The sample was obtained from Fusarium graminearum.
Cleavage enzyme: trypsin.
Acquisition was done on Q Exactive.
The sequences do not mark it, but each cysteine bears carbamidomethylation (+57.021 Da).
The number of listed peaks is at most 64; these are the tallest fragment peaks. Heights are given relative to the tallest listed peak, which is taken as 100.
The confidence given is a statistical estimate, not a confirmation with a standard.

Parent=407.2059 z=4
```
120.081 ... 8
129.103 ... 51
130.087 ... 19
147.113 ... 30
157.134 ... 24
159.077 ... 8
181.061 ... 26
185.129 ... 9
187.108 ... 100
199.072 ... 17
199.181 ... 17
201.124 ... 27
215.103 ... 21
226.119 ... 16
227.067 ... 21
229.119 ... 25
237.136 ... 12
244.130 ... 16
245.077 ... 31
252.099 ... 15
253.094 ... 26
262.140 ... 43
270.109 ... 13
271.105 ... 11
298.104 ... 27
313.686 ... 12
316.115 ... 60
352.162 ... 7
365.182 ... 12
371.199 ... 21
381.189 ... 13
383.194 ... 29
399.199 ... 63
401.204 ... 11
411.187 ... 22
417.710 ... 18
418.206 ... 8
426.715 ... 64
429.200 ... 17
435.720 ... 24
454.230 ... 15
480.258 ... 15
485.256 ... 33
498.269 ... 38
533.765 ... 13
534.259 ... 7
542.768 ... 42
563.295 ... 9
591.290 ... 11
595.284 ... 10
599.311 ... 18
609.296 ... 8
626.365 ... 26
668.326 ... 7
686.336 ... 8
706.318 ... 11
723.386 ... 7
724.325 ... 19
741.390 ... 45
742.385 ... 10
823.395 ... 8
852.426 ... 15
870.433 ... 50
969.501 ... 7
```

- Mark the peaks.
  y1-H2O (129.103), y1-NH3 (130.087), y1 (147.113), int(AL-CO) (157.134), int(AL) (185.129), int(DV-CO) (187.108), int(LD-CO) (201.124), int(DV) (215.103), b2-H2O (227.067), int(LD) (229.119), int(VH) (237.136), y2-H2O (244.130), b2 (245.077), int(HD) (253.094), y2 (262.140), b3-H2O (298.104), y5++ (313.686), b3 (316.115), int(VHD) (352.162), y6++ (371.199), y3-H2O (381.189), y3 (399.199), a4 (401.204), b4-H2O (411.187), y7-H2O++ (426.715), b4 (429.200), y7++ (435.720), y4-H2O (480.258), y8++ (485.256), y4 (498.269), y9-H2O++ (533.765), y9-NH3++ (534.259), y9++ (542.768), y10++ (599.311), y5 (626.365), y6-H2O (723.386), y6 (741.390), y7-H2O (852.426), y7 (870.433), y8 (969.501)

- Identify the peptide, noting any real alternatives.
  EDALLDVEDKVHDK (99%)